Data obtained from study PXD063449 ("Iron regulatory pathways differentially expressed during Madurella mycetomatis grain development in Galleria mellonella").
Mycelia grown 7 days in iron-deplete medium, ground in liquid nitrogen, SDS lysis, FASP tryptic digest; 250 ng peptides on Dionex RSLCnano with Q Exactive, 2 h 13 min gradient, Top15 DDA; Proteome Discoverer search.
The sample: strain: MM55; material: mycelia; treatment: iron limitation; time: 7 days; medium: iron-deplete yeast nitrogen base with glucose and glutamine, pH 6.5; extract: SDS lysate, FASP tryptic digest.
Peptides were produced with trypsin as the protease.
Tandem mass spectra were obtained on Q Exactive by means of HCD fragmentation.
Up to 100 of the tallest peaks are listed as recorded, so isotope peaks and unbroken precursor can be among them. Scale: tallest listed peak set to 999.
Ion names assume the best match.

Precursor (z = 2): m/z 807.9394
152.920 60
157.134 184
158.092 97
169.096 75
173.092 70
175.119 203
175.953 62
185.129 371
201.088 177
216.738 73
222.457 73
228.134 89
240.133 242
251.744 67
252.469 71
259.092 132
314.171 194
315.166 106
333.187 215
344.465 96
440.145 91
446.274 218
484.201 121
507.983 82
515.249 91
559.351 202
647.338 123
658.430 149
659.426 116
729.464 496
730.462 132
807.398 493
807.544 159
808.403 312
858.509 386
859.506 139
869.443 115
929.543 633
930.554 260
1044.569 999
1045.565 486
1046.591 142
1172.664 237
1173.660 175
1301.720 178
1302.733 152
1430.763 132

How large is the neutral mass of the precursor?
1613.864 Da, i.e. (m/z − 1.00728) × 2.

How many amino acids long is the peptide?
Residues: 15.

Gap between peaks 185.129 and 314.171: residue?
The interval measures 129.042 and matches glutamate (E), residue mass 129.043.

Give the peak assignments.
175.119 [y1], 333.187 [y3], 446.274 [y4], 658.430 [y6], 729.464 [y7], 858.509 [y8], 929.543 [y9], 1044.569 [y10], 1172.664 [y11], 1301.720 [y12], 1430.763 [y13], 185.129 [b2], 314.171 [b3], 158.092 [y1-NH3], 157.134 [a2], 173.092 [internal AE-CO], 201.088 [internal AE], 259.092 [internal EE], 315.166 [internal KDA], 730.462 [y7+i], 859.506 [y8+i], 930.554 [y9+i], 1045.565 [y10+i], 1173.660 [y11+i], 1302.733 [y12+i]

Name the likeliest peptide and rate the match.
LAEEKDAEAVILGTR (almost certain)

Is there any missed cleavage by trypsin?
Missed sites: 1, after K5.

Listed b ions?
b2 and b3.